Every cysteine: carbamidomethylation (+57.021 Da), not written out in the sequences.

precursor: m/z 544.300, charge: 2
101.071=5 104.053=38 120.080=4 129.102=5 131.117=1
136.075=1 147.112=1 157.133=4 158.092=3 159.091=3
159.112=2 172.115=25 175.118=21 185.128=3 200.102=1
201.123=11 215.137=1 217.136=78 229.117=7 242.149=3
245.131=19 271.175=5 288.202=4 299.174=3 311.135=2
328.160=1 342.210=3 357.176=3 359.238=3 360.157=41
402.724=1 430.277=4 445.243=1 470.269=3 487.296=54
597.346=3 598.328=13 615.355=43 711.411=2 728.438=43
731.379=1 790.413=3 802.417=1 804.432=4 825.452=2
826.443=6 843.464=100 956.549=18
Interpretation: MLDLQGAALR 0.99
Modifications: none; Calculated mass: 1086.5856 Da; Explained intensity: 89%; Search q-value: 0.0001; Organism: Homo sapiens; Measured neutral mass: 1086.585 Da
Annotation: 175.118: y1; 288.202: y2; 359.238: y3; 430.277: y4; 487.296: y5; 615.355: y6; 728.438: y7; 843.464: y8; 956.549: y9; 245.131: b2; 360.157: b3; 158.092: y1-NH3; 271.175: y2-NH3; 342.210: y3-NH3; 470.269: y5-NH3; 598.328: y6-NH3; 711.411: y7-NH3; 825.452: y8-H2O; 826.443: y8-NH3; 217.136: a2; 157.133: internal AL-CO; 185.128: internal AL; 200.102: internal GAA; 201.123: internal LD-CO; 229.117: internal LD; 242.149: internal LQ; 328.160: internal QGAA; 357.176: internal DLQ; 101.071: Imm-Q; 104.053: Imm-M

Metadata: The origin of the sample is Homo sapiens. The sample: strain: peripheral blood mononuclear cells; material: whole cell lysate; extract: affinity pull-down on immobilised UNC0965 (biotinylated UNC0638). Protease used: trypsin. Instrument: Q Exactive. Charge deconvolution was applied to those fragments whose charge was readable.